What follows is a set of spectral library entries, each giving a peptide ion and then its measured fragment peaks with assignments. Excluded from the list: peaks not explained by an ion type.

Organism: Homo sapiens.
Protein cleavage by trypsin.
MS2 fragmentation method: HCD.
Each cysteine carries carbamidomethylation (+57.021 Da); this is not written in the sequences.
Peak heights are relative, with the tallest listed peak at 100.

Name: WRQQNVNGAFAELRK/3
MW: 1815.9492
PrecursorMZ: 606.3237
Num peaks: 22
120.081 100 Imm-F
159.091 33 Imm-W
348.663 22 b(5)-17^2
357.175 27 b(5)^2
382.225 24 y(6)^2
416.297 24 y(3)
446.256 13 y(8)^2
483.733 15 b(8)-17^2
492.240 16 b(8)^2
545.342 28 y(4)
599.298 16 b(4)
600.651 19 precursor-17^3
600.981 28 precursor-17^3 13C
616.377 73 y(5)
713.347 53 b(5)
763.444 89 y(6)
784.414 13 a(6)
812.418 28 b(6)
834.485 14 y(7)
891.502 49 y(8)
1005.547 45 y(9)
1054.514 21 b(9)
Probability: 0.98

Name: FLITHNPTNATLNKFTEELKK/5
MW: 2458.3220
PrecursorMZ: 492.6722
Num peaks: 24
110.072 7 Imm-H
120.081 100 Imm-F
129.102 29 y(1)-18
130.087 6 y(1)-17
147.113 9 y(1)
199.181 17 internal-LI-28
227.175 5 internal-LI
233.165 39 a(2)
239.114 8 internal-TH
252.109 5 internal-HN
261.160 11 b(2)
275.207 6 y(2)
353.157 6 internal-THN
466.240 9 internal-ITHN
511.800 3 y(8)^2
568.822 7 y(9)^2
625.362 13 y(10)^2
675.886 11 y(11)^2
711.406 5 y(12)^2
747.426 6 y(6)
759.919 4 y(13)-17^2
768.427 10 y(13)^2
894.495 12 y(7)
1136.631 4 y(9)
Probability: 0.99